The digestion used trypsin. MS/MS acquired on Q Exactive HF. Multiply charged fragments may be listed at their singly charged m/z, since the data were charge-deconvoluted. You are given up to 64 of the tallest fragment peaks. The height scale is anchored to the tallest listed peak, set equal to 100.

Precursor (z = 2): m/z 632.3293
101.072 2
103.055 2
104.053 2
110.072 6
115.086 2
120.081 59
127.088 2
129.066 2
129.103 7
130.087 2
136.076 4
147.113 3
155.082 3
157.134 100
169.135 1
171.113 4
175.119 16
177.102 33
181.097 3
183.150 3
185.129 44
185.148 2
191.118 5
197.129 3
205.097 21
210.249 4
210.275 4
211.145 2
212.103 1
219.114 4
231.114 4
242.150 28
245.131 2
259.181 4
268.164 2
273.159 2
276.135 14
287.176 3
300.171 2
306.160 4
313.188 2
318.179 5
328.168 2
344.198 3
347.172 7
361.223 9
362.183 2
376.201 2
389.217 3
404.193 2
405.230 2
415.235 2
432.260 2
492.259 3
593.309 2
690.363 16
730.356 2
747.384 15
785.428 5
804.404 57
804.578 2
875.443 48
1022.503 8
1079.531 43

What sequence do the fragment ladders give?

In neutral form, the 2+ precursor at m/z 632.3293 has a mass of 1262.644 Da.

y series, read from the C-terminus, beginning at water plus a proton (19.018):
y1 175.119: +156.101 = R
y2 306.160: +131.041 = M
y3 405.230: +99.070 = V
y4 492.259: +87.029 = S
y5 593.309: +101.050 = T
y6 690.363: +97.054 = P
y7 747.384: +57.021 = G
y8 804.404: +57.020 = G
y9 875.443: +71.039 = A
y10 1022.503: +147.060 = F
y11 1079.531: +57.028 = G
Interval from the last y ion to the full peptide (MH+): 184.12 = possibly A + L/I (order not shown)

b series, N-terminal end first, starting from the mass of a proton (1.007):
b2 185.129: +184.122 = possibly A + L/I (order not shown)
b3 242.150: +57.021 = G
b4 389.217: +147.067 = F

So far the sequence reads {184.122}GFAGGPTSVMR, with masses in place of the unread parts.

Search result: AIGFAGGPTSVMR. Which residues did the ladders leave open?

AI accounts for the 184.122 gap (calc. 184.121).
The peptide's calculated mass is 1262.644 Da.

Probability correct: 99%
Fragment annotation: 175.119 [y1] | 306.160 [y2] | 405.230 [y3] | 492.259 [y4] | 593.309 [y5] | 690.363 [y6] | 747.384 [y7] | 804.404 [y8] | 875.443 [y9] | 1022.503 [y10] | 1079.531 [y11] | 185.129 [b2] | 242.150 [b3] | 389.217 [b4] | 730.356 [y7-NH3] | 157.134 [a2] | 361.223 [a4] | 101.072 [int(AG-CO)] | 127.088 [int(GP-CO)] | 129.066 [int(AG)] | 155.082 [int(GP)] | 171.113 [int(IG)] | 177.102 [int(GF-CO)] | 191.118 [int(FA-CO)] | 205.097 [int(GF)] | 212.103 [int(GGP)] | 219.114 [int(FA)] | 276.135 [int(GFA)] | 318.179 [int(IGF)] | 104.053 [M immonium] | 120.081 [F immonium]